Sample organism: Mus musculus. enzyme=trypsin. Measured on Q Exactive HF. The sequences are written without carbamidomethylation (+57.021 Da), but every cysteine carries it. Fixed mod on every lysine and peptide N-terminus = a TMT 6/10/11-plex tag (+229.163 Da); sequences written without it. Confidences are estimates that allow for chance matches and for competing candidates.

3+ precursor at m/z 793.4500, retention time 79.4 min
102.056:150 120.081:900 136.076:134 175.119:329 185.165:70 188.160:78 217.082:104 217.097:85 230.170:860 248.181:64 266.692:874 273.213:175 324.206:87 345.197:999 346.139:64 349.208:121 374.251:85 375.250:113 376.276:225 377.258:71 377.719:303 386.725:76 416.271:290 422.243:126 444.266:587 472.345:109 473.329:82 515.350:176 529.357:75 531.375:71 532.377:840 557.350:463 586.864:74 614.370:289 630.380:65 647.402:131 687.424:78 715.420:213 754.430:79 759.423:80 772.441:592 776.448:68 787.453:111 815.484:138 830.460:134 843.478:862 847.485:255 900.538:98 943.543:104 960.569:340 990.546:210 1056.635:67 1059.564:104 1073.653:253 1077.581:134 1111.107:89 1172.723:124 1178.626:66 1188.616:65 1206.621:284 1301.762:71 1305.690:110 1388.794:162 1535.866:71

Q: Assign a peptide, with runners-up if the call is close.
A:
#1 DVLGTGAFSEVILAEDKR | 0.99

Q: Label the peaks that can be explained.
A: 102.06 (immonium E) | 120.08 (immonium F) | 175.12 (y1) | 217.08 (internal SE) | 230.17 (intact tag) | 266.69 (y2++) | 324.21 (y3++) | 345.20 (b1) | 416.27 (a2) | 444.27 (b2) | 515.35 (y2-NH3) | 529.36 (a3) | 532.38 (y2) | 557.35 (b3) | 586.86 (y8++) | 614.37 (b4) | 630.38 (y3-NH3) | 647.40 (y3) | 687.42 (a5) | 715.42 (b5) | 754.43 (b6-H2O) | 759.42 (y4-NH3) | 772.44 (b6) | 776.45 (y4) | 787.45 (precursor-H2O+++) | 815.48 (a7) | 830.46 (y5-NH3) | 843.48 (b7) | 847.49 (y5) | 943.54 (y6-NH3) | 960.57 (y6) | 990.55 (b8) | 1056.64 (y7-NH3) | 1059.56 (b9-H2O) | 1073.65 (y7) | 1077.58 (b9) | 1172.72 (y8) | 1178.63 (a10) | 1188.62 (b10-H2O) | 1206.62 (b10) | 1301.76 (y9) | 1305.69 (b11) | 1388.79 (y10) | 1535.87 (y11)

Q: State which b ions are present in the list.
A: b1, b2, b3, b4, b5, b6, b7, b8, b9, b10 and b11.

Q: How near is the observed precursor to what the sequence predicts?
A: By calculation the m/z is 793.4492, which means an error of +1.0 ppm.

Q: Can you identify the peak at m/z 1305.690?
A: Peak at m/z 1305.690, assigned b11: the first 11 residues (DVLGTGAFSEV), charge 1+.